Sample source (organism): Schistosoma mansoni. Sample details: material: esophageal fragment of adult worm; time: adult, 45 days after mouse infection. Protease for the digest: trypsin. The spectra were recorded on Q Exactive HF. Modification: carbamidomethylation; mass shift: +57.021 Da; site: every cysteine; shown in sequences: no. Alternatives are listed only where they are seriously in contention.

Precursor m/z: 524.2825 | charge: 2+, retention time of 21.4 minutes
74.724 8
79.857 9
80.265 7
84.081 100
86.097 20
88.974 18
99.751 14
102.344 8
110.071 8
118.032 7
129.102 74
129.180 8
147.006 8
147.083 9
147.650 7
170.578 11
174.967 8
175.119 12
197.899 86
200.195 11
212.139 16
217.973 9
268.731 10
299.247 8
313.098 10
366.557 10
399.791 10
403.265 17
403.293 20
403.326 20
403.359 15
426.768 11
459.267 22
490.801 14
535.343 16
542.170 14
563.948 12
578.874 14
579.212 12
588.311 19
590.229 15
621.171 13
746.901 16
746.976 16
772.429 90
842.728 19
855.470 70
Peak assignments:
* 175.119 = y1 +R
* 459.267 = y4 +VGQ
* 588.311 = y5 +E
* 772.429 = y7 +AL
* 855.470 = y8-CH4SO
* 212.139 = b2-CH4SO
* 84.081 = immonium K-NH3
* 86.097 = immonium L/I
Call: KM[+15.9949]ALEVGQR 99%
Elemental formula: C43H78N14O14S
Monoisotopic mass: 1046.5543 Da
Matched intensity: 37%
Bond coverage: 4 of 8
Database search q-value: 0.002
Protein's organism: Schistosoma mansoni
Observed mass: 1046.550 Da
Residues whose order the peaks leave open: K1-M2, A3-L4, V6-Q8